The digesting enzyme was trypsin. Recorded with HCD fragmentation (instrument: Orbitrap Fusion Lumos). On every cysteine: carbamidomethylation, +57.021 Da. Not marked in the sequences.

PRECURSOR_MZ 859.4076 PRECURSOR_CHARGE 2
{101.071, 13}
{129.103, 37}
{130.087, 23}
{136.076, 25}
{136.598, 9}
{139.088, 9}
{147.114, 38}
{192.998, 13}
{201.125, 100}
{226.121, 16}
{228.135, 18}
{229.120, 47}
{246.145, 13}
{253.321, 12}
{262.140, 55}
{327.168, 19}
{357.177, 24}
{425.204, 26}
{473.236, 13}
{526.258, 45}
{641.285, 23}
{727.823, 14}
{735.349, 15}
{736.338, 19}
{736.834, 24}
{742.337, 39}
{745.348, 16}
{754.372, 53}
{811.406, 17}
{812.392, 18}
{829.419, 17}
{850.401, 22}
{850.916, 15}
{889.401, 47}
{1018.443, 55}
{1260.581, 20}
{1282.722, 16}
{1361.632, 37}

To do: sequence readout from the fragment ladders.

For precursor m/z 859.4076 and charge 2+: neutral mass 1716.801 Da.

Series: y; read from: C-terminus; start: water plus a proton (19.018):
y1 147.114: +128.096 = K
y2 262.140: +115.026 = D
y3 425.204: +163.064 = Y
y4 526.258: +101.054 = T
y5 641.285: +115.027 = D
y6 742.337: +101.052 = T
y7 889.401: +147.064 = F
y8 1018.443: +129.042 = E
y10 1260.581: +242.138 = tentatively E + L/I, or K + N, order unknown
y11 1361.632: +101.051 = T
Beyond the last y ion, up to the whole peptide (MH+): 356.18 = a gap, left open

With a proton (1.007) as the starting point, the b ladder from the N-terminus reads:
b2 229.120: +228.113 = tentatively D + L/I, or E + V, or M + P, order unknown
b3 357.177: +128.057 = Q
b(n) 829.419: +472.242 = a gap, left open

From these steps alone: {228.113}QT{242.138}EFTDTYDK.

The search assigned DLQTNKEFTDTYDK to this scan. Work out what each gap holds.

- DL: calculated 228.111, observed 228.113
- NK: calculated 242.138, observed 242.138
Peptide mass: 1716.784 Da (calculated).

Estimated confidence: 99%
Assignments:
201.125  a2
262.140  y2
1018.443  y8
889.401  y7
229.120  b2
526.258  y4
742.337  y6
147.114  y1
1361.632  y11
129.103  y1-H2O
425.204  y3
136.076  immonium Y
357.177  b3
736.834  y12-NH3^2
641.285  y5
130.087  y1-NH3
850.401  precursor-H2O^2
1260.581  y10
736.338  y12-H2O^2
812.392  b7-NH3
829.419  b7
811.406  b7-H2O
745.348  y12^2
473.236  int(TNKE)
101.071  immonium Q